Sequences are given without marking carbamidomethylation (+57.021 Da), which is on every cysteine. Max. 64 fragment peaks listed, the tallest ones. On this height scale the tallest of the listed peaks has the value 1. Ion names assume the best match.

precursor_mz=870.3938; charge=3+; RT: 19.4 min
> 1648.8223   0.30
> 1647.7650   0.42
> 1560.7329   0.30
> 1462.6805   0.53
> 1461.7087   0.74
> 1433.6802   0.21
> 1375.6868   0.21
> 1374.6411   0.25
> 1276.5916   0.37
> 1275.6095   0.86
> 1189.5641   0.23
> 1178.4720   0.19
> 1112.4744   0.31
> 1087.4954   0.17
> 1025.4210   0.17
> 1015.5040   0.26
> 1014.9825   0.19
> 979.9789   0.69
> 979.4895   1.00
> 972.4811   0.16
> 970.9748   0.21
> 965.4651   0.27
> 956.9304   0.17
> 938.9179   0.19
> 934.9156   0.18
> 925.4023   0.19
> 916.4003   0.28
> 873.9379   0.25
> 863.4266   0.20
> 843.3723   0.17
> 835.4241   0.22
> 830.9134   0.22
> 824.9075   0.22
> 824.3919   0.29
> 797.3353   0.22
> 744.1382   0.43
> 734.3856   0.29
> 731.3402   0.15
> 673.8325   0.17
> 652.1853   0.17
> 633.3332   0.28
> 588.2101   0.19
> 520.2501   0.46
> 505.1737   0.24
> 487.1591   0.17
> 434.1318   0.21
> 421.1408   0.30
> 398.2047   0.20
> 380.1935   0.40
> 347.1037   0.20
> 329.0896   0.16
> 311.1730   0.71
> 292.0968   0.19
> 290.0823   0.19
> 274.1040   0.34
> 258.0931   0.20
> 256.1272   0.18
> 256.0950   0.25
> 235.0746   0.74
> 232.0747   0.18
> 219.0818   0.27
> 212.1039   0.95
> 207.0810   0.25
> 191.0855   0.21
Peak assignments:
- 520.25: y6
- 633.33: y7
- 734.39: y8
- 835.42: y9
- 972.48: y10
- 1087.50: y11
- 1275.61: y13
- 1374.64: y14
- 1461.71: y15
- 731.34: y15^2+
- 1560.73: y16
- 1647.77: y17
- 824.39: y17^2+
- 873.94: y18^2+
- 979.49: y20^2+
- 1014.98: y21^2+
- 235.07: b2
- 292.10: b3
- 421.14: b4
- 970.97: y20-17^2+
- 588.21: b6-64
- 207.08: a2
- 256.10: int(SGE-18)
- 274.10: int(SGE)
- 311.17: int(PNV)
- 329.09: int(GEC-18)
- 347.10: int(GEC)
- 398.20: int(PNVS)
- 434.13: int(SGEC)
Top candidate: M[+15.9949]SGECAPNVSVSVSTS[+27.9949]HTTISGGGSR
Reliability: medium
Could also be: M[+15.9949]SGECAPNVSVSVS[+27.9949]TSHTTISGGGSR (very low); M[+15.9949]SGECAPNVSVSVST[+27.9949]SHTTISGGGSR (very low)
Protein: Keratin, type II cytoskeletal 1 (KRT1, P04264)
Position in protein: 493-518
Species: Homo sapiens

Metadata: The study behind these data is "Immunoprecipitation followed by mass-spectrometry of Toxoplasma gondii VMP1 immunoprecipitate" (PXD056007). The material is from Toxoplasma gondii RH. Sample details: strain: RH TIR1; material: tachyzoites grown in human foreskin fibroblasts; genotype: VMP1 auxin-inducible degron, HA-tagged; treatment: no auxin (IAA); time: 48 h post-infection; extract: anti-HA immunoprecipitate. Proteins were subjected to digestion with trypsin. The fragmentation method was HCD, and the measurements were made on Q Exactive HF.